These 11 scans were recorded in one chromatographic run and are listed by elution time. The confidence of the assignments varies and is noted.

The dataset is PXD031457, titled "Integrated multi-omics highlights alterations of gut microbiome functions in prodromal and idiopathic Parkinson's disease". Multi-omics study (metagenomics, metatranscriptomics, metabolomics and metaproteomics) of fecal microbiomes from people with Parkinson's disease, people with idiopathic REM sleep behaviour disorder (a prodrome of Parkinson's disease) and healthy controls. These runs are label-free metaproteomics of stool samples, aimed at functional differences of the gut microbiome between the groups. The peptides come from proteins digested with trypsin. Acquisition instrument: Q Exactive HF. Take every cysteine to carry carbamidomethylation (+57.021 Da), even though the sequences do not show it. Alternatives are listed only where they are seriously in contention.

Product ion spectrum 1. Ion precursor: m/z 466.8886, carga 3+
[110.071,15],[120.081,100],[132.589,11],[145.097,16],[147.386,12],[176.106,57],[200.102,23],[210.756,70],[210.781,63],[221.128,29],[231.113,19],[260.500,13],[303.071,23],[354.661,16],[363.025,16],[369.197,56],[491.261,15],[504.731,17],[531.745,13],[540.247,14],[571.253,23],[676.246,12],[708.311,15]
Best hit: FTAAGAATHSDHGR
How sure: very likely
Could also be: none in contention
Ion assignments:
110.071	H immonium
120.081	F immonium
200.102	int AAG
221.128	a2
231.113	b2-H2O
354.661	y6^2+
369.197	y3
504.731	y10^2+
540.247	y11^2+
571.253	y5
708.311	y6

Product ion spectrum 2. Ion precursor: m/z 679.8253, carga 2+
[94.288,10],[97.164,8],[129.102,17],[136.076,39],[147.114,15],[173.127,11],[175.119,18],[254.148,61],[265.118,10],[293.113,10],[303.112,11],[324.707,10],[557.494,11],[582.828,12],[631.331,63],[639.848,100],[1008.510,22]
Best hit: none found

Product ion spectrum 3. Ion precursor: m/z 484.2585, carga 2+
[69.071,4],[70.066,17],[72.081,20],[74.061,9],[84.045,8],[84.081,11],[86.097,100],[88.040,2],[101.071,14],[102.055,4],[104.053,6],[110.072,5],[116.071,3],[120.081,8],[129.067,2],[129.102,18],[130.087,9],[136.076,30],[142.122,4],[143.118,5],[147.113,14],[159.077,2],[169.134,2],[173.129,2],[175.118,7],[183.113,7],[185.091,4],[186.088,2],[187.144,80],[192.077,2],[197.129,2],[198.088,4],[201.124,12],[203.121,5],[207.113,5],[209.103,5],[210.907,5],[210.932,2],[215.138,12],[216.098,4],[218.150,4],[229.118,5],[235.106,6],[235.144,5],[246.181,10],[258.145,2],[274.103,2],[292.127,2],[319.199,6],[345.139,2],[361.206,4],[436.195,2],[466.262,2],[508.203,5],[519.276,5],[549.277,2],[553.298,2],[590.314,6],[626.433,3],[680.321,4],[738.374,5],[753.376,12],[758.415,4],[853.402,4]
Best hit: TIYAGTDVK
How sure: very likely
Could also be: none in contention
Ion assignments:
72.081	V immonium
74.061	a1
84.081	K-NH3 immonium
86.097	L/I immonium
88.040	D immonium
101.071	int AG-CO
129.067	int AG
129.102	y1-H2O
130.087	y1-NH3
136.076	Y immonium
147.113	y1
159.077	int GT
187.144	a2
197.129	b2-H2O
207.113	int YA-CO
215.138	b2
235.106	int YA
246.181	y2
274.103	int GTD
292.127	int YAG
345.139	int AGTD
361.206	y3
519.276	y5
590.314	y6
753.376	y7

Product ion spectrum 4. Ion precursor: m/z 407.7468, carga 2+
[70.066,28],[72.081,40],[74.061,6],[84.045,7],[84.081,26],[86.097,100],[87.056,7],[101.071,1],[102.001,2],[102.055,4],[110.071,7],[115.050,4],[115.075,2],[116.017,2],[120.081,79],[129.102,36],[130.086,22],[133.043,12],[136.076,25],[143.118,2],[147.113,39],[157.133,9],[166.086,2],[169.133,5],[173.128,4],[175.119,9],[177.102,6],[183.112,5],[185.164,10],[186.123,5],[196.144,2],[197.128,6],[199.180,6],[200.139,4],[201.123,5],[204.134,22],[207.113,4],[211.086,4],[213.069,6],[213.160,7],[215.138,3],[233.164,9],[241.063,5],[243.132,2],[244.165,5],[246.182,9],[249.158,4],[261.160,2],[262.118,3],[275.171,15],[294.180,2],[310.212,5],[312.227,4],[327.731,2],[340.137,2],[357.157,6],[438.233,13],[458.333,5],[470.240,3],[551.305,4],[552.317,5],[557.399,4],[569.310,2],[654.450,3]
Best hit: CPVVIVK
How sure: very likely
Could also be: none in contention
Ion assignments:
70.066	P immonium
72.081	V immonium
84.081	K-NH3 immonium
86.097	L/I immonium
129.102	y1-H2O
130.086	y1-NH3
133.043	a1
147.113	y1
169.133	int PV-CO
185.164	int VI-CO
197.128	int PV
213.160	int VI
246.182	y2
312.227	int VVI
327.731	y6^2+
357.157	b3
458.333	y4
551.305	b5-H2O
557.399	y5
569.310	b5
654.450	y6

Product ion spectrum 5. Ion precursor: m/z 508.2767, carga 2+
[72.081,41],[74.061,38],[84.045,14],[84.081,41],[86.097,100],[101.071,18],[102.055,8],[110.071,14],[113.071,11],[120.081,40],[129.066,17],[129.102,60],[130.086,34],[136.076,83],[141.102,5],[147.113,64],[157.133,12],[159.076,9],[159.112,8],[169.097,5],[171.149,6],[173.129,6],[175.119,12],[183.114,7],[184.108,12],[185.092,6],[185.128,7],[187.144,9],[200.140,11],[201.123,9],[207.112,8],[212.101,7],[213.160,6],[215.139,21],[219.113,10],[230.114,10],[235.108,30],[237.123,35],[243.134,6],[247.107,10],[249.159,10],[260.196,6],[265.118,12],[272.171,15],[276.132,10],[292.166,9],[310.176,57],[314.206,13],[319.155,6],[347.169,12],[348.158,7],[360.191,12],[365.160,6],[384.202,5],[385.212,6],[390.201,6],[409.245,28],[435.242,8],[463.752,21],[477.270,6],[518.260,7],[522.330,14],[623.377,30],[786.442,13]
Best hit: AGTYTIVYK
How sure: near certain
Could also be: none in contention
Ion assignments:
72.081	V immonium
74.061	T immonium
84.081	K-NH3 immonium
86.097	L/I immonium
101.071	a2
129.066	b2
129.102	y1-H2O
130.086	y1-NH3
136.076	Y immonium
147.113	y1
159.076	int GT
187.144	int TI-CO
212.101	b3-H2O
213.160	int IV
215.139	int TI
230.114	b3
237.123	int TY-CO
247.107	int TY-H2O
265.118	int TY
292.166	y2-H2O
310.176	y2
314.206	int TIV
385.212	y6-NH3^2+
409.245	y3
435.242	y7-H2O^2+
463.752	y8-H2O^2+
477.270	int YTIV
522.330	y4
623.377	y5
786.442	y6

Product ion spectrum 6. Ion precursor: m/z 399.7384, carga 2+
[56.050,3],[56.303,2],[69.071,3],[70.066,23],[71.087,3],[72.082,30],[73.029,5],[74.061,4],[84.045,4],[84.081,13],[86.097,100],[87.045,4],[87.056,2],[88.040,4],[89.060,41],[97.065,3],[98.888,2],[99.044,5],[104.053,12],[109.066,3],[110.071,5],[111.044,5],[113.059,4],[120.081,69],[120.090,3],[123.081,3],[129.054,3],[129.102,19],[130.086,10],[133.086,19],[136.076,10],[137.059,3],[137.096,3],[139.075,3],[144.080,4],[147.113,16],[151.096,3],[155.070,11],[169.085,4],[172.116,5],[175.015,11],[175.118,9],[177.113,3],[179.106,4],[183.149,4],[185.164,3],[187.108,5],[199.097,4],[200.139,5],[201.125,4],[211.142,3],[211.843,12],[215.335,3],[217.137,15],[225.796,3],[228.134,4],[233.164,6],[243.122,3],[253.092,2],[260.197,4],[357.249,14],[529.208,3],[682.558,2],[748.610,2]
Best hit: unidentified

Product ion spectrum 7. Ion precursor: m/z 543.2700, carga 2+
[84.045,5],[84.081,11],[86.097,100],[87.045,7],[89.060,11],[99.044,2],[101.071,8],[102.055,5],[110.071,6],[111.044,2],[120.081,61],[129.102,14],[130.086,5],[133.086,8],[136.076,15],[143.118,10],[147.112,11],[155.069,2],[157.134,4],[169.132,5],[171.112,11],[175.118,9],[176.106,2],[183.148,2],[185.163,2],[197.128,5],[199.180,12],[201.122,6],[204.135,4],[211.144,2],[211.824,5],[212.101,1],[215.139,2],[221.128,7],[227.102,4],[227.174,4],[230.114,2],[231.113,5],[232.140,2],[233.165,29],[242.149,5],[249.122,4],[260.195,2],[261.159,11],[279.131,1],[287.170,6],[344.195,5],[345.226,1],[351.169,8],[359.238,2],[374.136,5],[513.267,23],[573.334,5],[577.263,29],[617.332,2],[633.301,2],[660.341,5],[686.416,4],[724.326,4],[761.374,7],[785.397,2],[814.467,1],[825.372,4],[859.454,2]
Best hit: not identified

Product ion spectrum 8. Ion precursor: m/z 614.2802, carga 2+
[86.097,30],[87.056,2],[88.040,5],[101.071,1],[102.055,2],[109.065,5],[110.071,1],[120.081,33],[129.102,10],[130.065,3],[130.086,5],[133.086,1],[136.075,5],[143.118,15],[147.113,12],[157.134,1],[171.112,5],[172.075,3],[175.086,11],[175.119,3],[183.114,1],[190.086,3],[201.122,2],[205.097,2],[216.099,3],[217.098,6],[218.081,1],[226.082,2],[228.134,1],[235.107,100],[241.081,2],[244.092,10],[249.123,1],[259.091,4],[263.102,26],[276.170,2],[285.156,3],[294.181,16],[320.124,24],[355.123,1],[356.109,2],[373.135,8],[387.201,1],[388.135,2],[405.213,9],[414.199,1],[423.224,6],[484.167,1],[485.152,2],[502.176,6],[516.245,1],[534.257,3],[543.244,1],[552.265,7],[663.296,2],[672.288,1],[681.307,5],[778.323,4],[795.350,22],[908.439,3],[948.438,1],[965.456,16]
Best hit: DFGIQEDEFK
How sure: very likely
Could also be: none in contention
Ion assignments:
86.097	L/I immonium
88.040	a1
101.071	Q immonium
102.055	E immonium
120.081	F immonium
129.102	y1-H2O
130.086	y1-NH3
143.118	int GI-CO
147.113	y1
171.112	int GI
205.097	int FG
235.107	a2
263.102	b2
276.170	y2-H2O
294.181	y2
320.124	b3
355.123	int QED-H2O
373.135	int QED
405.213	y3-H2O
423.224	y3
502.176	int QEDE
778.323	y6-NH3
795.350	y6
908.439	y7
948.438	y8-NH3
965.456	y8

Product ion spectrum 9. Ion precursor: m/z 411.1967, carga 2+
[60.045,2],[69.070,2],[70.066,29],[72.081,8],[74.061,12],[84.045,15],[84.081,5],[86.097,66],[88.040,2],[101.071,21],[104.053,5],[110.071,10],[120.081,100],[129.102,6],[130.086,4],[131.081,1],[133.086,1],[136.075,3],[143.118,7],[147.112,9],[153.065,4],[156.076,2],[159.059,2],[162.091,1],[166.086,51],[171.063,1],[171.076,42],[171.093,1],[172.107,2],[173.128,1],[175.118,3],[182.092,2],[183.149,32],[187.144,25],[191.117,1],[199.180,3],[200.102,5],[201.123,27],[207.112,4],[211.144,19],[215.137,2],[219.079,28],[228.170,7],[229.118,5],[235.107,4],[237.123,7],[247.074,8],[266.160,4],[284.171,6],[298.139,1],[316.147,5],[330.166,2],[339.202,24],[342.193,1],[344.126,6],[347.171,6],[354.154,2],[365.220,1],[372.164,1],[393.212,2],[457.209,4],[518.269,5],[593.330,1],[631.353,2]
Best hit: none found

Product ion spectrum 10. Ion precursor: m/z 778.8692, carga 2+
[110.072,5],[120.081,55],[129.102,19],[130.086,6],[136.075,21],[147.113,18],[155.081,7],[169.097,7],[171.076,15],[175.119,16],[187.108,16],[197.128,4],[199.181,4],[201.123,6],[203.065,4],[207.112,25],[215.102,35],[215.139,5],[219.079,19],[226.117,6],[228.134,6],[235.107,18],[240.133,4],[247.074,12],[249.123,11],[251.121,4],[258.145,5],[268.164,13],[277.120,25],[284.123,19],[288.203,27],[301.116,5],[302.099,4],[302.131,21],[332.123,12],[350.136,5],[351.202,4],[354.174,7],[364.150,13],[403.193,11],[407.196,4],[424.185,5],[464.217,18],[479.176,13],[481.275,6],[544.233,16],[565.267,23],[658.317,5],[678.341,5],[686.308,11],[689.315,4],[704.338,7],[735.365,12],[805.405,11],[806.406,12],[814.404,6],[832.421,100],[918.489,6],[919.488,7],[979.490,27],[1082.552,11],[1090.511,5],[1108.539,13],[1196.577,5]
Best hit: no peptide assigned

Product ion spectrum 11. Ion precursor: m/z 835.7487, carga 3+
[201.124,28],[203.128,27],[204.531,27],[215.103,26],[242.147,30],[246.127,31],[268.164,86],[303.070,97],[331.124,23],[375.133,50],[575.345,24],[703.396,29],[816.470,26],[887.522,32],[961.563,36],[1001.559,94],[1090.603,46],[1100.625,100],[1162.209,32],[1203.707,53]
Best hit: VDCLCNLTDNTVVNALQTVLDK
How sure: very likely
Could also be: none in contention
Ion assignments:
201.124	int TV
215.103	b2
242.147	int LQ
331.124	int TDN
375.133	b3
575.345	y5
703.396	y6
816.470	y7
887.522	y8
1001.559	y9
1100.625	y10